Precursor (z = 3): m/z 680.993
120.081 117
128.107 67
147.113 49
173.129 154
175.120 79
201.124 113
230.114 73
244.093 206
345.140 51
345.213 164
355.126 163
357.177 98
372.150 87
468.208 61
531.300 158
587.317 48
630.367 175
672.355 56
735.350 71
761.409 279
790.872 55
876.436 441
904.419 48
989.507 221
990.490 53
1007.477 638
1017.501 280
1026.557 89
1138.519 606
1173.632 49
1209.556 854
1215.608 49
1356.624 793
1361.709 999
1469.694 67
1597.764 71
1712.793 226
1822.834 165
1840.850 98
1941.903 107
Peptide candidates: {"VTQDQLFAMMDMVNNKR": "very strong"}
Explained intensity: 71%; Backbone bonds with an ion: 14 of 16; Protein's organism: Trichoplusia ni
Fragment ions: {"175.120": "y1", "531.300": "y4", "630.367": "y5", "761.409": "y6", "876.436": "y7", "1007.477": "y8", "1138.519": "y9", "1209.556": "y10", "1356.624": "y11", "1469.694": "y12", "735.350": "y12²⁺", "1597.764": "y13", "1712.793": "y14", "1840.850": "y15", "1941.903": "y16", "201.124": "b2", "790.872": "y13-NH3²⁺", "1822.834": "y15-H2O", "173.129": "a2", "230.114": "int. TQ", "244.093": "int. QD", "345.140": "int. TQD", "357.177": "int. DQL", "372.150": "int. QDQ", "120.081": "F immonium"}

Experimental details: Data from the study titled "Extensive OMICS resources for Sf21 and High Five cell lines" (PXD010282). The study's record names Spodoptera frugiperda and Trichoplusia ni. Conditions of this sample: strain: High Five; material: cells; extract: tryptic peptides, high pH reversed-phase prefractionated; method: MaxQuant Andromeda peak list, HCD FTMS. Proteolysis: trypsin. Fragment m/z values are singly charged equivalents where a charge could be assigned, and as recorded otherwise.